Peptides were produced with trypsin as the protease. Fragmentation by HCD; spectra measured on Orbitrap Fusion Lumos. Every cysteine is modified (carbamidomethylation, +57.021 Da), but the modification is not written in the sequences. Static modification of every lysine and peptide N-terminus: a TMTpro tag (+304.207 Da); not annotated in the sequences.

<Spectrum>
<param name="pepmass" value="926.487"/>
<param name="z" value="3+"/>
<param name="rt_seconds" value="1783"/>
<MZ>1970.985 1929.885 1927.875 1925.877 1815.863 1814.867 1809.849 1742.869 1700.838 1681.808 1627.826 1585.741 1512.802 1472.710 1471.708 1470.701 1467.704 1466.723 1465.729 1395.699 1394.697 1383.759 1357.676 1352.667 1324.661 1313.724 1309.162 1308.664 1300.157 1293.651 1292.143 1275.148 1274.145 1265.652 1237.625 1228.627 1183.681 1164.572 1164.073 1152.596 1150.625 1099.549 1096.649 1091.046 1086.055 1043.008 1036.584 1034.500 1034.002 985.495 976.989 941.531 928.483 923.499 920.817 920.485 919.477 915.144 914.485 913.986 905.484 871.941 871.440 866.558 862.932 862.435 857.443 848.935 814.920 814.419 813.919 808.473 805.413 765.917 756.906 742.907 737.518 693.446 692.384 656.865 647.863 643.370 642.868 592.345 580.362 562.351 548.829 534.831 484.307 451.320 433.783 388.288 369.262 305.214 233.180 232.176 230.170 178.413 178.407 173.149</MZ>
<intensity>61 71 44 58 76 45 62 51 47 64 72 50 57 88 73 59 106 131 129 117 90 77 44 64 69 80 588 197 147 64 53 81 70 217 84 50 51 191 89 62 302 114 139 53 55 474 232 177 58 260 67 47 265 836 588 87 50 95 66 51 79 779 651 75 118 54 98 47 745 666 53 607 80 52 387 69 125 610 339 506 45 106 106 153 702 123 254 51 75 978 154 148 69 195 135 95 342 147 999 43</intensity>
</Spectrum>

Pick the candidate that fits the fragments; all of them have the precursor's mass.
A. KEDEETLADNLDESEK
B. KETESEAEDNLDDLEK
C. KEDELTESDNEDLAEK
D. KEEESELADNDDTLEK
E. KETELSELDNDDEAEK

Option B: KETESEAEDNLDDLEK. Matched b and y ions by option: 9 for A, 32 for B, 10 for C, 11 for D and 13 for E.

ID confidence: 0.99
Matched peaks:
tag ion: 305.214
b1(2+): 369.262
b2(2+): 433.783
y1: 451.320
b3(2+): 484.307
b4(2+): 548.829
y2-18: 562.351
y2: 580.362
b5(2+): 592.345
b6-18(2+): 647.863
b6(2+): 656.865
b7(2+): 692.384
y3: 693.446
b1: 737.518
b8(2+): 756.906
b9-18(2+): 805.413
y4: 808.473
b9(2+): 814.419
b9(2+)+i: 814.920
b10-18(2+): 862.435
b10-17(2+): 862.932
b2: 866.558
b10(2+): 871.440
b10(2+)+i: 871.941
y5-18: 905.484
b11-17(2+): 919.477
prec-18(3+): 920.485
prec-17(3+): 920.817
y5: 923.499
b12-17(2+): 976.989
b12(2+): 985.495
b13-18(2+): 1034.002
b13-17(2+): 1034.500
y6: 1036.584
b13(2+): 1043.008
b14-17(2+): 1091.046
b4: 1096.649
b14(2+): 1099.549
y7: 1150.625
b15(2+): 1164.073
b15(2+)+i: 1164.572
b5: 1183.681
y8: 1265.652
b7: 1383.759
y9: 1394.697
y9+i: 1395.699
y10: 1465.729
y10+i: 1466.723
b8: 1512.802
b9: 1627.826
y12: 1681.808